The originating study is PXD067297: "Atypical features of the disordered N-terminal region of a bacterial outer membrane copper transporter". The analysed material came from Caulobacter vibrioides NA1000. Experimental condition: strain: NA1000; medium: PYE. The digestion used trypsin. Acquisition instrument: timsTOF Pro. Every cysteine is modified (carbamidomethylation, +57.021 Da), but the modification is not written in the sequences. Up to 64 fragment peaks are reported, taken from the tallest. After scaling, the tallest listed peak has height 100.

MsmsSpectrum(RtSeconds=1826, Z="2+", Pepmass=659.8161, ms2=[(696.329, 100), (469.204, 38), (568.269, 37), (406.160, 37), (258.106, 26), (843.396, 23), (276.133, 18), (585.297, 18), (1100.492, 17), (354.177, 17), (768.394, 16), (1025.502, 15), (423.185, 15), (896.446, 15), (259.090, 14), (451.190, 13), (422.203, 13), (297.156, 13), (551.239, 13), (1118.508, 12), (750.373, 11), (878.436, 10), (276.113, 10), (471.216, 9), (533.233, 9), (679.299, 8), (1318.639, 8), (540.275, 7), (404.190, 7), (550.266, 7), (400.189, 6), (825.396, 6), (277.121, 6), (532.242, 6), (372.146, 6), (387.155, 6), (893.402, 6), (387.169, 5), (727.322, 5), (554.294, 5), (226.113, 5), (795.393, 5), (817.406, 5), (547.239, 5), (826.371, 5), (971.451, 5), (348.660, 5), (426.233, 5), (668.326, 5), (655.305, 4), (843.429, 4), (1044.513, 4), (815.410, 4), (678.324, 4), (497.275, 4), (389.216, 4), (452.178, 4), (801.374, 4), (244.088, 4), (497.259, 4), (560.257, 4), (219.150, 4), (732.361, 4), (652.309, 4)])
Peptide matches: {"SIPQAGDVQFQE": 0.99}
Elemental formula: C57H87N15O21
Calculated mass: 1317.6201 Da
Bonds covered: 6 of 11
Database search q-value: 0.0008
Protein match: TonB-dependent outer membrane receptor (CCNA_01034, A0A0H3C8G9)
Stretches of unproven order: S1-I2, P3-Q4, D7-V8, F10-E12
Fragment assignments: [(423.185, "y3"), (551.239, "y4"), (893.402, "y8"), (1118.508, "y10"), (426.233, "b4"), (497.275, "b5"), (554.294, "b6"), (768.394, "b8"), (896.446, "b9"), (258.106, "y2-H2O"), (259.090, "y2-NH3"), (406.160, "y3-NH3"), (533.233, "y4-H2O"), (1100.492, "y10-H2O"), (750.373, "b8-H2O"), (878.436, "b9-H2O"), (1025.502, "b10-H2O"), (297.156, "internal PQA"), (354.177, "internal PQAG"), (404.190, "internal QFQ"), (469.204, "internal PQAGD"), (568.269, "internal PQAGDV")]